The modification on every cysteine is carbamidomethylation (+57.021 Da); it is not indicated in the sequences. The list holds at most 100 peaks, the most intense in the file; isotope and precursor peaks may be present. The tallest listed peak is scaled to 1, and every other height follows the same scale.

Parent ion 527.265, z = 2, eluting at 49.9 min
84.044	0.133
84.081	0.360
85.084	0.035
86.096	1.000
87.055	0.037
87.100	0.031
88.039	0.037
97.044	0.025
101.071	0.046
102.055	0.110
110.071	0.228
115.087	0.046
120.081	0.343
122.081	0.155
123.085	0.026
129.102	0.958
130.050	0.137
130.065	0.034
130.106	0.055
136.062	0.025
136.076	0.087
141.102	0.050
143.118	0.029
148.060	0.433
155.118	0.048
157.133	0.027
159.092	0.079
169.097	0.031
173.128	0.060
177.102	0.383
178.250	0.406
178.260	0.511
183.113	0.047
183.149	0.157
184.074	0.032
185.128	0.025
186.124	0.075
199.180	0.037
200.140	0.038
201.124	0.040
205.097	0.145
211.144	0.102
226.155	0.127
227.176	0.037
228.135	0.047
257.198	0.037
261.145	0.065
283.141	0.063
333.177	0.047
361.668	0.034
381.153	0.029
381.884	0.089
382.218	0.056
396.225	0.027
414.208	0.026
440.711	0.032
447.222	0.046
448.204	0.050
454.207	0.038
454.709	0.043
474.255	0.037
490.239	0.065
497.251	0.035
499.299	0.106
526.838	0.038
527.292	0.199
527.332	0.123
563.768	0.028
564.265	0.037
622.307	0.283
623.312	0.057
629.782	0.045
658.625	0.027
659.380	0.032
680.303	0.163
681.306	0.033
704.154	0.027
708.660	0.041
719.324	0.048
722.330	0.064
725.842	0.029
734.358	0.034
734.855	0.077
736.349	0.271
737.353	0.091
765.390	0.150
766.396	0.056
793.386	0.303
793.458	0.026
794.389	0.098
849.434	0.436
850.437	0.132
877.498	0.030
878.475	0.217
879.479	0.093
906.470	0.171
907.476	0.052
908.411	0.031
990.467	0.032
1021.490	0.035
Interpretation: GFLNPELLE + a sodium ion in place of a proton (+21.982 Da) (site open)
Confidence: highly likely
Species: Homo sapiens
Measured neutral mass: 1052.515 Da
Fragment annotation: L/I immonium 86.096; y7 849.434; y1 148.060; a2 177.102; F immonium 120.081; b7 793.386; y5 622.307; y6 736.349; a8 878.475; b8 906.470; b6 680.303; a7 765.390; b2 205.097; y1-H2O 130.050; E-H2O immonium 84.044; y7 13C 850.437; E immonium 102.055; b7 13C 794.389; a8 13C 879.479; y6 13C 737.353; y2 261.145; y5 13C 623.312; a7 13C 766.396; b8 13C 907.476; y6-NH3 719.324; N immonium 87.055; b6 13C 681.306; L/I immonium 13C 87.100

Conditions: The sample derives from Homo sapiens. Sample conditions: material: cell lysate affinity pull-down; extract: anti-HA pull-down. Protease used: Glu-C. The spectra come from Orbitrap Fusion Lumos, and fragmentation was by HCD.